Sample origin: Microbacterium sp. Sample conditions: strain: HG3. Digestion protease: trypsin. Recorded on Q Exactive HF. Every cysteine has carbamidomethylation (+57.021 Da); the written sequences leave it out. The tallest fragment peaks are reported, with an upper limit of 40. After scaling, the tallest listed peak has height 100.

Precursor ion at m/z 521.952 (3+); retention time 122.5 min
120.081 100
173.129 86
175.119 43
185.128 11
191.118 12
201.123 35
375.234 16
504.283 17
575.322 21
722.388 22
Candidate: SIVESIAAAFAETVR [good]
Elemental formula: C69H114N18O23
Matched intensity: 97%
Measured neutral mass: 1562.834 Da
Residues the ladder does not order: S1-I2, V3-A9, T13-V14
Explained peaks:
120.081 100 imm. F
173.129 86 a2
175.119 43 y1
185.128 11 int(IA)
191.118 12 ?
201.123 35 b2
375.234 16 y3
504.283 17 y4
575.322 21 y5
722.388 22 y6